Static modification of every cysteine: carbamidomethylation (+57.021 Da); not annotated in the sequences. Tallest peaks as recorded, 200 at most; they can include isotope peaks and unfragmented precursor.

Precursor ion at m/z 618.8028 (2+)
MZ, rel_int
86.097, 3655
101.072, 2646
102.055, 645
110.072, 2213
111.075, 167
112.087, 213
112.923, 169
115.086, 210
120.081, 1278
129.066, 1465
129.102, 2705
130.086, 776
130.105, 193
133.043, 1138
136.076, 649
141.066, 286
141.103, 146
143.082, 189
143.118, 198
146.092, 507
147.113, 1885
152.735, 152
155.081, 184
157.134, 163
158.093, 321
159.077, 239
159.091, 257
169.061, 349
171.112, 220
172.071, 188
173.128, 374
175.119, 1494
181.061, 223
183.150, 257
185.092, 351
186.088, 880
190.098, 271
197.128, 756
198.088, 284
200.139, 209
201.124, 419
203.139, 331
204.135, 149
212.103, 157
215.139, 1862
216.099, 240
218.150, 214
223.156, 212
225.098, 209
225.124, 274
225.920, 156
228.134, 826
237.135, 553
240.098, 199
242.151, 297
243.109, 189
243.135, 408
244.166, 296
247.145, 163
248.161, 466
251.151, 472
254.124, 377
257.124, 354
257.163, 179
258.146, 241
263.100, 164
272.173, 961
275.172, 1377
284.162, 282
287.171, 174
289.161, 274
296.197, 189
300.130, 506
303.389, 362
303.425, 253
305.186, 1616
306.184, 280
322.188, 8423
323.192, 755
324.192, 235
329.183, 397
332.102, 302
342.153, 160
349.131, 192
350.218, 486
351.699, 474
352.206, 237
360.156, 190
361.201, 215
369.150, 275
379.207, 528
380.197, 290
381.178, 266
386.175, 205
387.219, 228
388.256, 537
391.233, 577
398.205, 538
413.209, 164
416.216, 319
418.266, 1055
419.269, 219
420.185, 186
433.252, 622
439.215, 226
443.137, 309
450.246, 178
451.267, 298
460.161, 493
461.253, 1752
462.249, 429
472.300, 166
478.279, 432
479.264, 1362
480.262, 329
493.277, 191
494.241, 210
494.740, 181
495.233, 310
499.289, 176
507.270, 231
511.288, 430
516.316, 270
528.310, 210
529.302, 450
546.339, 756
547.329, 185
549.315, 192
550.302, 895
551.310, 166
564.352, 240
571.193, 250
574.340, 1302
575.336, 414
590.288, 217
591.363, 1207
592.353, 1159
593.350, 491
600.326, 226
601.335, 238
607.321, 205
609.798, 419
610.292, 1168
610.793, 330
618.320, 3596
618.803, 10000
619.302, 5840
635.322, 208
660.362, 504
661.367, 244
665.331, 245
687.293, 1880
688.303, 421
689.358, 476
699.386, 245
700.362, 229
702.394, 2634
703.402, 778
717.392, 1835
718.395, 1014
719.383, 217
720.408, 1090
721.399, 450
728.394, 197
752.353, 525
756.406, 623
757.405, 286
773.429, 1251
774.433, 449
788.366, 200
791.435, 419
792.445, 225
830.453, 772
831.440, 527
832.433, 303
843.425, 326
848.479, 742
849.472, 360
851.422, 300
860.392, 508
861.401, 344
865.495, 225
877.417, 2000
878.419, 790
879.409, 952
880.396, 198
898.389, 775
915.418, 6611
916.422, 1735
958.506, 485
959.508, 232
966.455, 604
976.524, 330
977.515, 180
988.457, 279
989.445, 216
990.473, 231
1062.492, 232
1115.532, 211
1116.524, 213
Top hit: NRDVSDLDFR (confidence 99%)
Mods: none
Formula: C51H81N17O19
Calculated mass: 1235.5895 Da
Error: +1.3 ppm
Backbone bonds with an ion: 7 of 9
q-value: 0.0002
Species: Homo sapiens
Measured neutral mass: 1235.591 Da
Order not shown by the fragments: N1-R2, L7-D8
Marked peaks:
175.119 → y1
322.188 → y2
550.302 → y4
665.331 → y5
752.353 → y6
851.422 → y7
966.455 → y8
386.175 → b3
687.293 → b6
915.418 → b8
1062.492 → b9
158.093 → y1-NH3
420.185 → y3-NH3
254.124 → b2-NH3
369.150 → b3-NH3
898.389 → b8-NH3
609.798 → precursor-H2O^2
610.292 → precursor-NH3^2
618.803 → precursor^2
86.097 → immonium L/I
112.087 → immonium R-NH3
120.081 → immonium F
323.192 → y2 13C
551.310 → y4 13C
610.793 → precursor-NH3^2 13C
619.302 → precursor^2 13C
916.422 → b8 13C

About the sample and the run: Source organism: Homo sapiens. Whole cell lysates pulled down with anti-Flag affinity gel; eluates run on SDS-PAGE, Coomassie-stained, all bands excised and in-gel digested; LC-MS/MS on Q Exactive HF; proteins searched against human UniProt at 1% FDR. Sample conditions: material: cells; extract: anti-Flag immunoprecipitation. Protein cleavage by trypsin. Fragmentation by HCD; spectra measured on Q Exactive HF.